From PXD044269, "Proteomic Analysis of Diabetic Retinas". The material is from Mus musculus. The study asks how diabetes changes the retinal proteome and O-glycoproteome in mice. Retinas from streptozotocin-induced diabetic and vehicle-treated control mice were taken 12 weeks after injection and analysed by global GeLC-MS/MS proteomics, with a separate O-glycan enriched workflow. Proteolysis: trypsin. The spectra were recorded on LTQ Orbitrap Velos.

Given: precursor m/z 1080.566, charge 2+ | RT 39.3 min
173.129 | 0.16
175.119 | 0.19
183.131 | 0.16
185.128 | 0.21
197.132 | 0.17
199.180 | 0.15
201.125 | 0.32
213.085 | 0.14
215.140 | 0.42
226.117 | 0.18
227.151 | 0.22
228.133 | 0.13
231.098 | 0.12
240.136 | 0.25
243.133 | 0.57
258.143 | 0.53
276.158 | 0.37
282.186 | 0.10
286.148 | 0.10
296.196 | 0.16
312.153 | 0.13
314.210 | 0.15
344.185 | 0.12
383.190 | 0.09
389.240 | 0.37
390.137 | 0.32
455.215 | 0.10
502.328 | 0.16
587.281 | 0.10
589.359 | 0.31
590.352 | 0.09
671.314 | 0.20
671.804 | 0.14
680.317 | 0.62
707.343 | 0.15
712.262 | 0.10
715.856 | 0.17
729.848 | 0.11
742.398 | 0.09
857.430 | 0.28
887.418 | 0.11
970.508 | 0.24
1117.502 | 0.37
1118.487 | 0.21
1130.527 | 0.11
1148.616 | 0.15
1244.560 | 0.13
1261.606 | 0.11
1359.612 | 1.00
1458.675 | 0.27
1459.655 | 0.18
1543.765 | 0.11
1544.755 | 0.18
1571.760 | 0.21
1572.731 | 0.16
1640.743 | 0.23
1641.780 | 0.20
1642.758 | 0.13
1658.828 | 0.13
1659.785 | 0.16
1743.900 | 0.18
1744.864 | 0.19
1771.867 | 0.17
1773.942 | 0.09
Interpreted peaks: 276.158 (y2 +EK), 389.240 (y3 +L), 502.328 (y4 +L), 589.359 (y5 +S), 243.133 (b2 +IE), 344.185 (b3 +T), 742.398 (b6 +ELR), 857.430 (b7 +D), 970.508 (b8 +I), 1359.612 (b11 +C[Carbamidomethyl]ND), 680.317 (b11^2), 1458.675 (b12 +V), 729.848 (b12^2), 1571.760 (b13 +L), 1658.828 (b14 +S), 1771.867 (b15 +L), 258.143 (y2-18), 455.215 (b4-18), 671.314 (b11-18^2), 671.804 (b11-17^2), 1641.780 (b14-17), 215.140 (a2), 1743.900 (a15), 173.129 (int LS-28), 201.125 (int LS), 213.085 (int ET-18), 231.098 (int ET)
Best candidate: IETELRDIC[Carbamidomethyl]NDVLSLLEK
How sure: 99%
PTMs: carbamidomethylation on C9
Chemical formula: C92H158N24O33S
Precursor neutral mass: 2159.117 Da
Order not shown by the fragments: I1-E2, E4-R6, C9-D11, E17-K18